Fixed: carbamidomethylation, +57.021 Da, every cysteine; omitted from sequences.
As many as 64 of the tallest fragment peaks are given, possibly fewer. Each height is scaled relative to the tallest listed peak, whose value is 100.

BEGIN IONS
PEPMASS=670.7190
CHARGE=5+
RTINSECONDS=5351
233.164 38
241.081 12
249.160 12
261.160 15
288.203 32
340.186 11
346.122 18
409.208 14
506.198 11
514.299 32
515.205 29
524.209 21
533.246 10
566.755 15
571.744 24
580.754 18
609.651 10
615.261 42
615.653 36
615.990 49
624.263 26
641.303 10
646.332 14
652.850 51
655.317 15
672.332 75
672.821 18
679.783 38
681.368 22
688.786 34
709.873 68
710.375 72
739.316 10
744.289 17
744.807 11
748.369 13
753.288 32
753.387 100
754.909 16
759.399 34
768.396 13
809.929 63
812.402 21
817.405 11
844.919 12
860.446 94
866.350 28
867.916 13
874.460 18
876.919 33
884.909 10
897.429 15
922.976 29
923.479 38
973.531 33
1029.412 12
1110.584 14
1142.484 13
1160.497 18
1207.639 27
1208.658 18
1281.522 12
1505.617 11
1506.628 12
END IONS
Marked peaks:
y2	288.203
y4	514.299
y7	759.399
y8	860.446
y9	973.531
y10	1110.584
y11	1207.639
y12^2	652.850
y13^2	681.368
y14^2	709.873
y15^2	753.387
y16^2	809.929
y17^2	874.460
y18^2	922.976
y18^3	615.653
y22^3	768.396
b10^2	524.209
b11	1160.497
b11^2	580.754
b12^2	624.263
b13^2	688.786
b14	1505.617
b16^2	866.350
b10-H2O	1029.412
b10-H2O^2	515.205
b11-H2O	1142.484
b11-H2O^2	571.744
b12-H2O^2	615.261
b13-H2O^2	679.783
internal-PEL	340.186
internal-SEE	346.122
y18^3+i	615.990
y14^2+i	710.375
y18^2+i	923.479
b14+i	1506.628
Sequence: SHSYSHSSSSLSEEPELSGGPPHITSSAPELR
Chance of being right: 99%
Theoretical neutral mass: 3348.5495 Da
Backbone bonds with an ion: 18 of 31
Protein: Extended synaptotagmin-1 (ESYT1, Q9BSJ8)
Species: Homo sapiens

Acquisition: The origin of the sample is Homo sapiens. Experimental condition: strain: LoVo. The fragmentation method was HCD.